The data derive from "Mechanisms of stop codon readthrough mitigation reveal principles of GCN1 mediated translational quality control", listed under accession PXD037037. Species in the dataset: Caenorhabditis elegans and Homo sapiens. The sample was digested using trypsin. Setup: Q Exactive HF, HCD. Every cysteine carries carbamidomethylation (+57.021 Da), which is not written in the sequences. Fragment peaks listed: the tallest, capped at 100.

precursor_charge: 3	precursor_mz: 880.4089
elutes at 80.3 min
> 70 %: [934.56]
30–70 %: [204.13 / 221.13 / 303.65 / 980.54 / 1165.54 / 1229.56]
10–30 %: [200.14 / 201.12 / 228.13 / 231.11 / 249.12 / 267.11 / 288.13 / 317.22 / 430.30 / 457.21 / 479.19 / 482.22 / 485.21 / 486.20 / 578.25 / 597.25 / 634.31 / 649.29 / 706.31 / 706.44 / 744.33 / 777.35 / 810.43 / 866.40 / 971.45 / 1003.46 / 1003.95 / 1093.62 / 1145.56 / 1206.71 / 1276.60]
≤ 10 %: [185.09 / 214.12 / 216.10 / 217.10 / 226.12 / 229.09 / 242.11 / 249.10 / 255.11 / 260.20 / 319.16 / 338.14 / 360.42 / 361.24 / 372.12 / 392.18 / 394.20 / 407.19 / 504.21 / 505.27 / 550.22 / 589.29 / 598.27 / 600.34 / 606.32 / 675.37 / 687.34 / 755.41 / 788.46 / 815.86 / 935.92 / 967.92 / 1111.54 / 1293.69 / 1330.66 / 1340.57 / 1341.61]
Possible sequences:
  FTGTNIAPDEHVQPQLM[+15.9949]FDYDGK (confidence 0.90)
Mods: oxidation on M17; Elemental formula: C117H171N29O39S; Calculated mass: 2638.2010 Da; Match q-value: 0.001; Protein match: Pre-mRNA-splicing factor SLU7 (SLU7, O95391); Location: 144-166; Precursor neutral mass: 2638.205 Da; Stretches of unproven order: F1-T2, G3-T4, N5-I6, P8-Q13, P14-M17, G22-K23
Marked peaks: y2 +GK = 204.13, y3 +D = 319.16, y4 +Y = 482.22, y5 +D = 597.25, y6 +F = 744.33, y10 = 1229.56, y16²⁺ = 967.92, y17²⁺ +A = 1003.46, b2 +FT = 249.12, b4 +GT = 407.19, b6 +NI = 634.31, y11-NH3 = 1340.57, y17-CH4SO²⁺ = 971.45, b2-H2O = 231.11, b3-H2O = 288.13, b5-NH3 = 504.21, b7-H2O = 687.34, b11-H2O = 1165.54, a2 = 221.13, a6 = 606.32, int(PDEH) = 479.19, int(PDEHV) = 578.25, int(PDEHVQ) = 706.31